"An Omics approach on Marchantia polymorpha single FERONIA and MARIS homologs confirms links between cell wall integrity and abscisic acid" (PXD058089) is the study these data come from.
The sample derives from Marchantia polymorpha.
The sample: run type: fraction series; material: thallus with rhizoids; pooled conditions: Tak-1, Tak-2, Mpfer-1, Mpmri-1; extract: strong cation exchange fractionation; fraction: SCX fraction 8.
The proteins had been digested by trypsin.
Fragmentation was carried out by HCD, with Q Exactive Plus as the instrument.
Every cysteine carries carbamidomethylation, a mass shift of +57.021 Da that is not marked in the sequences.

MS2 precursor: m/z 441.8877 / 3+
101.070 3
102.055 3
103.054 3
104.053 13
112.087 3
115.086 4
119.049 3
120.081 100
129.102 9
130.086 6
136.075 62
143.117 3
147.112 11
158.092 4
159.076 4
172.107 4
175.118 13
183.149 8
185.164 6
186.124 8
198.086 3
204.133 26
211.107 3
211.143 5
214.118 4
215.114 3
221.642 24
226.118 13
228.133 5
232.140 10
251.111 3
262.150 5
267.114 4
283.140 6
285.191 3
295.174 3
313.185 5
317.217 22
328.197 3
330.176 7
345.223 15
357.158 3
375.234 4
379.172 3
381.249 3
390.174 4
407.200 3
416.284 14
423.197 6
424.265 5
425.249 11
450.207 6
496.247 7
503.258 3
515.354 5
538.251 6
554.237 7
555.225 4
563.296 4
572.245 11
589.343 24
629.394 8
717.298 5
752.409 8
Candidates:
1. TGGPQMYFPLGR (confidence 0.99)
Matched intensity: 63%
Backbone bonds with an ion: 7 of 11
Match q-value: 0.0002
Protein match: Peroxidase (AXG93_2956s1350, A0A176WD29)
Organism: Marchantia polymorpha
Measured neutral mass: 1322.641 Da
Order not fixed by the main ion series: T1-G2, G3-M6
Labelled peaks:
101.070 3 immonium Q
102.055 3 ?
103.054 3 ?
104.053 13 immonium M
112.087 3 immonium R-NH3
115.086 4 ?
119.049 3 ?
120.081 100 immonium F
129.102 9 ?
130.086 6 ?
136.075 62 immonium Y
143.117 3 ?
147.112 11 ?
158.092 4 y_1-NH3
159.076 4 b_2
172.107 4 ?
175.118 13 y_1
183.149 8 int. PL-CO
185.164 6 ?
186.124 8 ?
198.086 3 b_3-H2O
204.133 26 ?
211.107 3 ?
211.143 5 int. PL
214.118 4 ?
215.114 3 y_2-NH3
221.642 24 y_4++
226.118 13 int. PQ
228.133 5 ?
232.140 10 y_2
251.111 3 ?
262.150 5 ?
267.114 4 ?
283.140 6 int. GPQ
285.191 3 ?
295.174 3 y_5++
313.185 5 ?
317.217 22 ?
328.197 3 y_3-NH3
330.176 7 ?
345.223 15 y_3
357.158 3 int. PQM
375.234 4 ?
379.172 3 ?
381.249 3 ?
390.174 4 ?
407.200 3 ?
416.284 14 ?
423.197 6 b_5-H2O
424.265 5 y_4-H2O
425.249 11 y_4-NH3
450.207 6 ?
496.247 7 ?
503.258 3 ?
515.354 5 ?
538.251 6 ?
554.237 7 b_6-H2O
555.225 4 b_6-NH3
563.296 4 ?
572.245 11 b_6
589.343 24 y_5
629.394 8 ?
717.298 5 b_7-H2O
752.409 8 y_6